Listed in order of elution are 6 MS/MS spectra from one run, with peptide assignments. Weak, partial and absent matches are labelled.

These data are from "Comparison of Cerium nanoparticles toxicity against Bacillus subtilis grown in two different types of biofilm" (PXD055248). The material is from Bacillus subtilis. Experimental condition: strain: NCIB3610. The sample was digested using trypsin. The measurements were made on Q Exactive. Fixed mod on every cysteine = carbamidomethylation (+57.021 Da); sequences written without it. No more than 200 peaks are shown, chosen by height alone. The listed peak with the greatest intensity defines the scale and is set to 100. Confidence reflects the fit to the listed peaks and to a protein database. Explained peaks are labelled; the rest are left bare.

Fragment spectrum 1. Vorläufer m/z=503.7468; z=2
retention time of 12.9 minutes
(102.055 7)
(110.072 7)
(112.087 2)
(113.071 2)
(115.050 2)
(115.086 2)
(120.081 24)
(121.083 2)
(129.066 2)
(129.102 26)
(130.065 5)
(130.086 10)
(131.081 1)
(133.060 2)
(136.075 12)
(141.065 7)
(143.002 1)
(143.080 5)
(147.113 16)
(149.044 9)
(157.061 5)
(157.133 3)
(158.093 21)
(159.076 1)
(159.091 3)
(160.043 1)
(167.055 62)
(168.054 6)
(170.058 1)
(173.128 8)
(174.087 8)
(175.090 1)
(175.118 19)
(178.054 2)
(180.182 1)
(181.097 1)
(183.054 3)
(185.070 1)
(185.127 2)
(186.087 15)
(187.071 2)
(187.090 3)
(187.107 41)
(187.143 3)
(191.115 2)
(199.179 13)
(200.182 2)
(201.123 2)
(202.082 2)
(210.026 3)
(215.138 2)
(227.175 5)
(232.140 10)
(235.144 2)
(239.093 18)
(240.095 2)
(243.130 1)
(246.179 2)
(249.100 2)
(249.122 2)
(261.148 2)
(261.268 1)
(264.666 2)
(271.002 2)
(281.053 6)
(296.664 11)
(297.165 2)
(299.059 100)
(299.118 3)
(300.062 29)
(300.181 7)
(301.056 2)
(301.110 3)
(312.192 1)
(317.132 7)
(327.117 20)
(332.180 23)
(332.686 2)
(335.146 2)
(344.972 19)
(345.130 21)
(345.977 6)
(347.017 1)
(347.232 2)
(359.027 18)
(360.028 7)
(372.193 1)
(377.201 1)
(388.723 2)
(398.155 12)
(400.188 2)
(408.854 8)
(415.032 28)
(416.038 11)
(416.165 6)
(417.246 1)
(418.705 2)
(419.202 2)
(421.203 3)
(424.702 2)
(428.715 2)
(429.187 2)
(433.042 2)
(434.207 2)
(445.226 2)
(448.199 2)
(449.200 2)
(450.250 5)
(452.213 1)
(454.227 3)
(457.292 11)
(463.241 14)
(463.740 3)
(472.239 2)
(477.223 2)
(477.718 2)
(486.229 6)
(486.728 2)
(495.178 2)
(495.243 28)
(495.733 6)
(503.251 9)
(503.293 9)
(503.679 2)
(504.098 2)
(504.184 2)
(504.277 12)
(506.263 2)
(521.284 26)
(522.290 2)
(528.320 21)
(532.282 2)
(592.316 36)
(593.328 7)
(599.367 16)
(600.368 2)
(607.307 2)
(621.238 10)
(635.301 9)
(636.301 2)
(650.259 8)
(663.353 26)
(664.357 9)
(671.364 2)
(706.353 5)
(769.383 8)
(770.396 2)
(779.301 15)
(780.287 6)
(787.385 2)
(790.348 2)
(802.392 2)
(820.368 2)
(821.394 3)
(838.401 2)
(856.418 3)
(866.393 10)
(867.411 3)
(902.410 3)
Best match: none found

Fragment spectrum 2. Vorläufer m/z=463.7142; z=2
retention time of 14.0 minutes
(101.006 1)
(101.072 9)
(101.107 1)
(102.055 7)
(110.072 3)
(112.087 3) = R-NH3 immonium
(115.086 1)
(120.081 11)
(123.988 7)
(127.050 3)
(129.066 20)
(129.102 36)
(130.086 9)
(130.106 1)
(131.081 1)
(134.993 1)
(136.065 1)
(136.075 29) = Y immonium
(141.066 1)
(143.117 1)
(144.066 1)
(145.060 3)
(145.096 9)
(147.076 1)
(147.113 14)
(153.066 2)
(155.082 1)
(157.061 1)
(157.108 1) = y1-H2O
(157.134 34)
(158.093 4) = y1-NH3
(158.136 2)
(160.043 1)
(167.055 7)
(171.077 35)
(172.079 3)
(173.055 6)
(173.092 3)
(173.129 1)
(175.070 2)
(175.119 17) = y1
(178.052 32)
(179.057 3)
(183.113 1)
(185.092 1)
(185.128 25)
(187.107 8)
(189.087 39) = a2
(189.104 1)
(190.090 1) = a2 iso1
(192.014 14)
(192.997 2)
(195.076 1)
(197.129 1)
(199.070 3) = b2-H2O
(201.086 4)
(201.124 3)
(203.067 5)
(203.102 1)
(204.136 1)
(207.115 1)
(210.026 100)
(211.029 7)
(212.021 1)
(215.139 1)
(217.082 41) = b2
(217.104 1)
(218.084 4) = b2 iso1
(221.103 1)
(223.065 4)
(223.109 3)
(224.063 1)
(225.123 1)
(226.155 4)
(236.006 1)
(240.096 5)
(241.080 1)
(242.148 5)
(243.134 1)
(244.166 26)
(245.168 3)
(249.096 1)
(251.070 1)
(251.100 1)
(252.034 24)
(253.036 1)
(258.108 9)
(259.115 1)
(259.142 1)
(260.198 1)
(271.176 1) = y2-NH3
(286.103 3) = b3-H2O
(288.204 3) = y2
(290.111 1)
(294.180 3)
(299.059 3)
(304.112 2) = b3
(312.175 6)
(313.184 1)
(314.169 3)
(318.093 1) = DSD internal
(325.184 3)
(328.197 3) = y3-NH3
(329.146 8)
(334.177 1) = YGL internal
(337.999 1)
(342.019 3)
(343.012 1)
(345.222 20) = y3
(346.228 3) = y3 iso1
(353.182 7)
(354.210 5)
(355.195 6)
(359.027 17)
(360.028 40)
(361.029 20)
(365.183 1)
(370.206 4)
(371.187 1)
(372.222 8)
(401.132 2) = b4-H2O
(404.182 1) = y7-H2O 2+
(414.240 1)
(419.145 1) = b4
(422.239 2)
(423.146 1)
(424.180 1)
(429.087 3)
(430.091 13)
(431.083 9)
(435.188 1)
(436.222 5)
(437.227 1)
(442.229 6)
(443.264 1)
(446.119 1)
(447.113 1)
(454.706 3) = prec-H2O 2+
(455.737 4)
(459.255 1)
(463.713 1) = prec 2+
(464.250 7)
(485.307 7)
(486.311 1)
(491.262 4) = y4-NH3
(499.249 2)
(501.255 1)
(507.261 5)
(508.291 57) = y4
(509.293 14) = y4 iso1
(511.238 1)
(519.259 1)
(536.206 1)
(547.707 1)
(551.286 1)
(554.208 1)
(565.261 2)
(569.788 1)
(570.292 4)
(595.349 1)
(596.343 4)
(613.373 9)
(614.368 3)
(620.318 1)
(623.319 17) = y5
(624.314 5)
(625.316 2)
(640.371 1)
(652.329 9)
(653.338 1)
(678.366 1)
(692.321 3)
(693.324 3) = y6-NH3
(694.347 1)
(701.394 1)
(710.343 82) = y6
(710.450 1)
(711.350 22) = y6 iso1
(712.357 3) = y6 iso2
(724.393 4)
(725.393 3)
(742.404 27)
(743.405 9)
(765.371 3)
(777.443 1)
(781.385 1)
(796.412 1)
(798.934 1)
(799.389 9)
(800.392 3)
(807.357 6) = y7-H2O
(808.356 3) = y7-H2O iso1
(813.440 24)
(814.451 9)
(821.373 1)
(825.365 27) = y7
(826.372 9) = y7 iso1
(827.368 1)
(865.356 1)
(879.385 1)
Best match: TDSDYGLR [very high]
Mods: none | Precursor mass error: -0.3 ppm | Explained intensity: 32% | Bonds covered: 7 of 7 | Source protein: Manganese-binding lipoprotein MntA (mntA, O34385) | Organism: Bacillus subtilis

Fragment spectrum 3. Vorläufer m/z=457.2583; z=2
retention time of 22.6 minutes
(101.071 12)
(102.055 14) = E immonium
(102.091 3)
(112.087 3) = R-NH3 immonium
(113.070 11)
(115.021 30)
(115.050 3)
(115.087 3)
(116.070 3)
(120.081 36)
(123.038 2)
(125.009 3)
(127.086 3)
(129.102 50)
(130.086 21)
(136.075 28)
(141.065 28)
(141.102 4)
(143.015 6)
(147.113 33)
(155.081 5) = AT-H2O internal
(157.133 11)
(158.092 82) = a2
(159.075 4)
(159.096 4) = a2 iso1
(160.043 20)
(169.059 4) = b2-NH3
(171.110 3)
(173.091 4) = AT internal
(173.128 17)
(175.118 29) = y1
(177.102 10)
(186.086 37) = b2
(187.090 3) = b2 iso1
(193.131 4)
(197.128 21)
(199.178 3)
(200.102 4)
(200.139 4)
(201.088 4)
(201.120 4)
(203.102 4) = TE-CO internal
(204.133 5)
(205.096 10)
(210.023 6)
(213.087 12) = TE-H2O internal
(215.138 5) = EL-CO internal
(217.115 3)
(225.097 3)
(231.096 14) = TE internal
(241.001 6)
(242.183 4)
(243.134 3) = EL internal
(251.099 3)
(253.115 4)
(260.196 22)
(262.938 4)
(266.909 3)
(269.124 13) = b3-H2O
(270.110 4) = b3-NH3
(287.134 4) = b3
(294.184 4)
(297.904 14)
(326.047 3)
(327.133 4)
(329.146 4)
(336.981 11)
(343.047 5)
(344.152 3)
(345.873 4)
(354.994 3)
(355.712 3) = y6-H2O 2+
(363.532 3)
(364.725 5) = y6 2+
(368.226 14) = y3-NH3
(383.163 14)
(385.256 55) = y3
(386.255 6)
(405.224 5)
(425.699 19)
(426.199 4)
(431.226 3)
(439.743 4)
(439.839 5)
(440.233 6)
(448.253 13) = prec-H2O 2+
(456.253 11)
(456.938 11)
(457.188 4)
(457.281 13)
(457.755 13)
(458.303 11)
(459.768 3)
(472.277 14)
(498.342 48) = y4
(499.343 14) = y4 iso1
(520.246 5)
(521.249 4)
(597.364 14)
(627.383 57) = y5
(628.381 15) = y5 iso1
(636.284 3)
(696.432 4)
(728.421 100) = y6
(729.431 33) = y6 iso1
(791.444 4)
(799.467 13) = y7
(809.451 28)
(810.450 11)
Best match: NATELPLR [very high]
Mods: none | Precursor mass error: -0.9 ppm | Explained intensity: 46% | Bonds covered: 6 of 7 | Source protein: Bacillopeptidase F (bpr, P16397) | Organism: Bacillus subtilis

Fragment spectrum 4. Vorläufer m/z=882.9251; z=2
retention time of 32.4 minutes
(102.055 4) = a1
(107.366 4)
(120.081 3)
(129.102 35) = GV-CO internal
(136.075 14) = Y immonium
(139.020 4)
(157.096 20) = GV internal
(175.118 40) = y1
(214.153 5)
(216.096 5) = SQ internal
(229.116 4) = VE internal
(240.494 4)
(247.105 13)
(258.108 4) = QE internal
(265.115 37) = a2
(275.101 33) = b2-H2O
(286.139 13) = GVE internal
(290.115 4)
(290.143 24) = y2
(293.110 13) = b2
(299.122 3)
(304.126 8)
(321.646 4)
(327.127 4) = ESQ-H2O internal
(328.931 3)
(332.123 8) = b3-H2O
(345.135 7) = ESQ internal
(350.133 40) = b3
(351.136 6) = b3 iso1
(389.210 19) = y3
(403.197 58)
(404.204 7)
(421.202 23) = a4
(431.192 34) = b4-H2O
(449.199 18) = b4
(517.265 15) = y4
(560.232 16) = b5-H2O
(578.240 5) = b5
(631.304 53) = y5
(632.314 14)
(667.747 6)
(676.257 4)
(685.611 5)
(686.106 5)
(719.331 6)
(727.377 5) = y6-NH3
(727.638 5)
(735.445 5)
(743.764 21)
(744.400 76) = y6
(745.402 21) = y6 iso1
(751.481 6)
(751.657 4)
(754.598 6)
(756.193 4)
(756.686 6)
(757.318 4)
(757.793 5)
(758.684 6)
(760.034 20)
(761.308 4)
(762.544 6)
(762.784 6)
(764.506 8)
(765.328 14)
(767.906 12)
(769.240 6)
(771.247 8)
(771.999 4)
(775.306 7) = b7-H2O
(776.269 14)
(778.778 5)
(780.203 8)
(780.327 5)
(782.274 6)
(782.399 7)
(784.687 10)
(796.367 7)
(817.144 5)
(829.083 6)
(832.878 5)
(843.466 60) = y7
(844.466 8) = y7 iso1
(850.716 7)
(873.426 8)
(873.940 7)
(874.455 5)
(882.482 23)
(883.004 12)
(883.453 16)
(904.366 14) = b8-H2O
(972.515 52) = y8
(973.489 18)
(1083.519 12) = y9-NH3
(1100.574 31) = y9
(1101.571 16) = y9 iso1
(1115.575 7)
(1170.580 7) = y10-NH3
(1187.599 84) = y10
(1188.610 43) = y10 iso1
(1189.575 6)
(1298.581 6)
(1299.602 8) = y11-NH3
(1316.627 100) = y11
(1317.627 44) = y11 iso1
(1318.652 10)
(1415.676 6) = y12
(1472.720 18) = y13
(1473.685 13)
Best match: Q[Deamidated]YGVESQEVLNQVDR [very high]
Mods: deamidation on Q1 | Precursor mass error: +1.7 ppm | Explained intensity: 67% | Bonds covered: 13 of 14 | Source protein: Protein YukE (yukE, C0SP85) | Organism: Bacillus subtilis

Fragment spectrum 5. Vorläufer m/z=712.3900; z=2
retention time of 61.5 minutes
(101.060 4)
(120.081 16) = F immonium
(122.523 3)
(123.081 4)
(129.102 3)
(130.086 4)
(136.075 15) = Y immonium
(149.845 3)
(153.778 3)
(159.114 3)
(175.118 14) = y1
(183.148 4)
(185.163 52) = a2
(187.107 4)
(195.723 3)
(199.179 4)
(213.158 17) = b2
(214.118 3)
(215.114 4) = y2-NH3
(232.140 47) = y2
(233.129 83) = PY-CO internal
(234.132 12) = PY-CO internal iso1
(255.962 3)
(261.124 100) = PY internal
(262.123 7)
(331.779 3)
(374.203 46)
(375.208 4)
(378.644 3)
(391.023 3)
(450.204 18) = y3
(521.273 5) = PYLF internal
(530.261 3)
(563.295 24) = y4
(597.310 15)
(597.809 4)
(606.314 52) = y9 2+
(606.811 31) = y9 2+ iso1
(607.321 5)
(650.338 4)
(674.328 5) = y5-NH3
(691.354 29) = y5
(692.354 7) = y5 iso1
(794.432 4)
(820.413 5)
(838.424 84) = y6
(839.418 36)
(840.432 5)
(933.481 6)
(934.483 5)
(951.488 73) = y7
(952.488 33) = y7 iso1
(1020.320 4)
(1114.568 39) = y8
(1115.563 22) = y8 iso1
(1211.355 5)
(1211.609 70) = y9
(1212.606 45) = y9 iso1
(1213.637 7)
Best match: VLPYLFQLW[Dioxidation]GR [high]
Mods: dioxidation on W9 | Precursor mass error: -0.4 ppm | Explained intensity: 80% | Bonds covered: 9 of 10 | Source protein: Stage V sporulation protein R (spoVR, P37875) | Organism: Bacillus subtilis

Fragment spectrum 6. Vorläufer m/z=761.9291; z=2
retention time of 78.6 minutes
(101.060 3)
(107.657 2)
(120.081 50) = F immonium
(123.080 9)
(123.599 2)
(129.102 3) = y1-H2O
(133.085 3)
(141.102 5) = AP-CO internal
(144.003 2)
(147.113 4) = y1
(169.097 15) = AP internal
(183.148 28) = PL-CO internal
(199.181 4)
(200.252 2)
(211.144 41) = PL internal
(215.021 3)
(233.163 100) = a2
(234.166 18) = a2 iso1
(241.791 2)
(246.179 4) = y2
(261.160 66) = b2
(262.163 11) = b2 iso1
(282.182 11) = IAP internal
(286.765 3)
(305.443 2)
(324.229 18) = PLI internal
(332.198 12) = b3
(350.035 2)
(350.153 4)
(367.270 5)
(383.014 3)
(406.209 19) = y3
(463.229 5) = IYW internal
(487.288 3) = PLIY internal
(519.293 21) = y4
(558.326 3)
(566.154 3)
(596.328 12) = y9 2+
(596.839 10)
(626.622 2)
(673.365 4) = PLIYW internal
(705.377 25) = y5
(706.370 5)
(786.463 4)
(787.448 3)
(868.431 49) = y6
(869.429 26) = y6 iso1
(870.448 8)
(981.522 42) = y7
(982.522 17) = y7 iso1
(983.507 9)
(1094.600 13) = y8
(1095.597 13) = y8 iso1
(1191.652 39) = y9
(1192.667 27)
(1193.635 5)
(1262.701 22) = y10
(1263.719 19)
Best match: FIAPLIYWLCVK [very high]
Mods: only the fixed ones | Precursor mass error: +1.2 ppm | Explained intensity: 82% | Bonds covered: 10 of 11 | Source protein: Membrane protein YknW (yknW, O31709) | Organism: Bacillus subtilis